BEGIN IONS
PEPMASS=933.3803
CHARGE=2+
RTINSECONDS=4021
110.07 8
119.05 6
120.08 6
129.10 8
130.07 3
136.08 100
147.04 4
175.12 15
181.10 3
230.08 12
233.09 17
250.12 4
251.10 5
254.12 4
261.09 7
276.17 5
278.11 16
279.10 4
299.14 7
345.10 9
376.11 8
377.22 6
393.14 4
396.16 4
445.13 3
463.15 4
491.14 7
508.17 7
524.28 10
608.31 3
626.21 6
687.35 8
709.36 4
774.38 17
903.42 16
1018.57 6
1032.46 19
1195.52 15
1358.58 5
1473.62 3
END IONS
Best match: YNDDYYEESYFTTR (prob. 0.99)
Modifications: none
Chemical formula: C84H108N18O31
Monoisotopic mass: 1864.7428 Da
Explained intensity: 82%
Bonds covered: 12 of 13
Assigned peaks: 136.08 -> imm. Y | 1032.46 -> y8 | 774.38 -> y6 | 233.09 -> internal-SY-H2O | 903.42 -> y7 | 278.11 -> b2 | 175.12 -> y1 | 1195.52 -> y9 | 230.08 -> internal-ND | 524.28 -> y4 | 345.10 -> internal-NDD | 687.35 -> y5 | 376.11 -> b3-NH3 | 508.17 -> b4 | 261.09 -> b2-NH3 | 491.14 -> b4-NH3 | 377.22 -> y3 | 120.08 -> imm. F | 1358.58 -> y10 | 276.17 -> y2 | 251.10 -> internal-SY | 393.14 -> b3 | 250.12 -> a2 | 279.10 -> internal-DY | 1473.62 -> y11

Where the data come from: Sample from Homo sapiens. Recorded for this sample: material: primary macrophages; treatment: uninfected; time: 6 h; extract: phosphopeptide enrichment (iron affinity); method: Q Exactive positive DDA top10 HCD, 110 min gradient. Fragmentation: HCD.